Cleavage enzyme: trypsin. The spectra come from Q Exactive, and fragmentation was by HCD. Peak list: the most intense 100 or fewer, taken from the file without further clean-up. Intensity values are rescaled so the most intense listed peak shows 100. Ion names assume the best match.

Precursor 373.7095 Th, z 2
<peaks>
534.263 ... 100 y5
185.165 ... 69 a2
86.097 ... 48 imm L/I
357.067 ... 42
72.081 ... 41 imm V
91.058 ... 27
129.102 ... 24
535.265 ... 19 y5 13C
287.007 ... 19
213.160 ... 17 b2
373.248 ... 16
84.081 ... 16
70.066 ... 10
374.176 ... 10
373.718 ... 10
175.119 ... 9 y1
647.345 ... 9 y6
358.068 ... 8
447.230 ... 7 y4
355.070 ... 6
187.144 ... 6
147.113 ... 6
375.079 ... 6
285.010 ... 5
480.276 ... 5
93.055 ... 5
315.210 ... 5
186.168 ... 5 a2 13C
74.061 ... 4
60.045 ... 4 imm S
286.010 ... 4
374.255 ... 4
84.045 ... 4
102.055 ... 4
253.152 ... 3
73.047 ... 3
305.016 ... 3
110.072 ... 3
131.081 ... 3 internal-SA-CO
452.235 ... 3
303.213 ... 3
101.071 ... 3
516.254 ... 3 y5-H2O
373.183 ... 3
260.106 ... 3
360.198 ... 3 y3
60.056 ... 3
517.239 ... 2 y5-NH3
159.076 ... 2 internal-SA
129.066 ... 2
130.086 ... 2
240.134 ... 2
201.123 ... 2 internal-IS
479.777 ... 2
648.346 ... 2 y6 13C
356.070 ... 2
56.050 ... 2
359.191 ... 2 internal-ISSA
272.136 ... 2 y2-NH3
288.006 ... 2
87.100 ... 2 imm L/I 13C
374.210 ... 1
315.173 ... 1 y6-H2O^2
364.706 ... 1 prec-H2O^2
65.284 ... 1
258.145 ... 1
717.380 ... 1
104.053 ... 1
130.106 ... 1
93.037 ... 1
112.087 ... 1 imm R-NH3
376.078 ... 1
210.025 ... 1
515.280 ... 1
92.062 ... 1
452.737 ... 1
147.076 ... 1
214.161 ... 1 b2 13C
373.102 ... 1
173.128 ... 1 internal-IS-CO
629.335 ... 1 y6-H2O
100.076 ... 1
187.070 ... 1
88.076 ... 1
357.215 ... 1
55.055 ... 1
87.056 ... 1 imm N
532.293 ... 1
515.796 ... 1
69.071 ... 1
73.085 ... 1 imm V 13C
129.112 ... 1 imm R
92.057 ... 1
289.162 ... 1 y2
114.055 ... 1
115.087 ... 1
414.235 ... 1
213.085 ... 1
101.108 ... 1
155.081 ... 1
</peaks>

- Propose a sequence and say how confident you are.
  {"VISSANR": "strong, 90%"}

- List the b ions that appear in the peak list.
  b2.

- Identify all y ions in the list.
  y1, y2, y3, y4, y5 and y6.